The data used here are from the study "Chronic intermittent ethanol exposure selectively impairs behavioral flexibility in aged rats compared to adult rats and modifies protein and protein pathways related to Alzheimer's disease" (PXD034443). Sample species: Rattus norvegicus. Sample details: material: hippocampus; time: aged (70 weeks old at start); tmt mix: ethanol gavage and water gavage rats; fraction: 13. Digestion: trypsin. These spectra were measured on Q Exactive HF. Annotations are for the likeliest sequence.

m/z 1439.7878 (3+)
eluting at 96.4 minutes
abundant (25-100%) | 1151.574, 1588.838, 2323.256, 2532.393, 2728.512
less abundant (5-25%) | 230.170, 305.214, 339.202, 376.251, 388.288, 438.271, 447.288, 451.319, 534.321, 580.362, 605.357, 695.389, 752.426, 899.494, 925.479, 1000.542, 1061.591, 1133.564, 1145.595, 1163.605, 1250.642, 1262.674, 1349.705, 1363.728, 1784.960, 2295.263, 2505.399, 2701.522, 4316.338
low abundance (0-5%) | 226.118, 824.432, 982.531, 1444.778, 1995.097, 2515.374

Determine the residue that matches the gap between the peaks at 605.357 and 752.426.
The gap is 147.069, which matches phenylalanine (F), residue mass 147.068.

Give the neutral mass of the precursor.
From (m/z − 1.00728) × 3 we get 4316.342 Da.

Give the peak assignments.
451.32: y1 +K(tmtpro)
580.36: y2 +E
695.39: y3 +D
824.43: y4 +E
925.48: y5 +T
1151.57: y7 +PE
1250.64: y8 +V
1363.73: y9 +L
1588.84: y11 +PQ
1784.96: y13 +PV
1995.10: y15 +PL
376.25: b1 +(tmtpro)-A
447.29: b2 +A
534.32: b3 +S
605.36: b4 +A
752.43: b5 +F
899.49: b6 +F
1000.54: b7 +T
1163.61: b8 +Y
1262.67: b9 +V
1349.71: b10 +S
2323.26: b16
1133.56: y7-H2O
982.53: b7-H2O
1145.60: b8-H2O
1444.78: b11-H2O
2515.37: b18-H2O
2295.26: a16
226.12: PQ internal
339.20: PQL internal
438.27: VPQL internal
305.21: cleaved tag

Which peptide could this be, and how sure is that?
  (tmtpro)-AASAFFTYVSLNQEGK(tmtpro)PLPVPQLVPETEDEK(tmtpro) (99%)

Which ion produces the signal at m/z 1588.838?
The peak at m/z 1588.838 belongs to y11, i.e. the last 11 residues (PQLVPETEDEK), charge 1+.

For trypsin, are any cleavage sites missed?
Zero.

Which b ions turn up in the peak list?
b1, b2, b3, b4, b5, b6, b7, b8, b9, b10 and b16.